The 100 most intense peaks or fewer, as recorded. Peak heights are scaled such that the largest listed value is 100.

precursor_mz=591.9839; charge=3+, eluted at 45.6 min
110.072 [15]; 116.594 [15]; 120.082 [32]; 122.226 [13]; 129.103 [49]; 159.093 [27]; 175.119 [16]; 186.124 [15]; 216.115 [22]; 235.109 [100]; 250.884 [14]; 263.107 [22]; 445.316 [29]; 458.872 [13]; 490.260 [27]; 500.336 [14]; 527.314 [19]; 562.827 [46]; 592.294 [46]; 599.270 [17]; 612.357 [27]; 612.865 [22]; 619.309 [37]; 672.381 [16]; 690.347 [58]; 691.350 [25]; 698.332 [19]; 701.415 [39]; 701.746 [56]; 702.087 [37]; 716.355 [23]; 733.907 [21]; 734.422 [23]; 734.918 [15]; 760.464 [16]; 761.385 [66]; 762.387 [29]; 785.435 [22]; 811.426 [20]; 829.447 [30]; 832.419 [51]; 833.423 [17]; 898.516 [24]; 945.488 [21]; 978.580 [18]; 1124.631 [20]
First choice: VSITEDAIIAAAELSDR, very strong
PTMs: none
Share of listed intensity explained: 34%
Cleavages seen: 8 of 16
Protein match: Clp protease ClpC (C3Y92_06035, A0A4P6HI48)
Order not fixed by the main ion series: V1-A7, L14-D16
Peak annotations: 761.385: y(7), 690.347: y(6), 832.419: y(8), 619.309: y(5), 829.447: b(8), 762.387: y(7) isotope, 490.260: y(4), 691.350: y(6) isotope, 716.355: b(7), 945.488: y(9), 811.426: b(8)-H2O, 698.332: b(7)-H2O, 833.423: y(8) isotope, 175.119: y(1)
Likely also present: DFGVRPLIGWVAGVHLSDLGKK (4+), giving 445.316: y(4), 760.464: y(7), 785.435: b(7), 898.516: b(8)

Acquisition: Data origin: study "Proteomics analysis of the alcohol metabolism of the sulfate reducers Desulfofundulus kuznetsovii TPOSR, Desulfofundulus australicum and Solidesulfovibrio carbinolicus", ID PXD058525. Sample conditions: material: cells; genotype: wild type; treatment: electron donor: methanol; dose: 20 mM; medium: sulfate basal medium with cobalt and vitamin B12; time: mid-exponential phase. The protease used was trypsin. MS instrument: Orbitrap Exploris 480 | fragmentation: HCD.